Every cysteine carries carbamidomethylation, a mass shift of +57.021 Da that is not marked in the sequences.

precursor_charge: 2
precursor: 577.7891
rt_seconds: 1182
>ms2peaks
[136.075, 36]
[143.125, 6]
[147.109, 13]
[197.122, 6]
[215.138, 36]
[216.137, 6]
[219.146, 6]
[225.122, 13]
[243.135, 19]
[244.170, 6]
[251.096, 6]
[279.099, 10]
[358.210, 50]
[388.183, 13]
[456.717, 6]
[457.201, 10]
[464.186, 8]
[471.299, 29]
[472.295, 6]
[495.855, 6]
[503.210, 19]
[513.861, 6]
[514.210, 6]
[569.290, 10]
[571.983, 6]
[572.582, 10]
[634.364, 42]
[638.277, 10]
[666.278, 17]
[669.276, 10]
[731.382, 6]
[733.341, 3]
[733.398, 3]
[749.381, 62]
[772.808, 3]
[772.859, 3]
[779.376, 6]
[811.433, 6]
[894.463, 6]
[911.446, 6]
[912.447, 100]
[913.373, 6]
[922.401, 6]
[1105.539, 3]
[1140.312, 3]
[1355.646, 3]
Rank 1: ELYDYINPK - 0.99
Precursor error: -1.6 ppm; Bond coverage: 6 of 8; Order not shown by the fragments: E1-L2, P8-K9
What each peak is: y2 = 244.170 | y3 = 358.210 | y4 = 471.299 | y5 = 634.364 | y6 = 749.381 | y7 = 912.447 | b2 = 243.135 | y6-H2O = 731.382 | b2-H2O = 225.122 | b3-H2O = 388.183 | b4-H2O = 503.210 | b5-H2O = 666.278 | b6-H2O = 779.376 | a2 = 215.138 | internal YD = 279.099 | Y immonium = 136.075

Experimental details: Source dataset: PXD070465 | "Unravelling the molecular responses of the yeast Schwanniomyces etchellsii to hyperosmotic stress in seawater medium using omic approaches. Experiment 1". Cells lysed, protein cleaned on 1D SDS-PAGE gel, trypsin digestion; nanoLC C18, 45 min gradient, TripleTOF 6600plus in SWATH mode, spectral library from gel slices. Sample details: organism: Schwanniomyces etchellsii; strain: CECT 11406; material: yeast cells. Protein cleavage by trypsin. Instrument of acquisition: TripleTOF 6600+.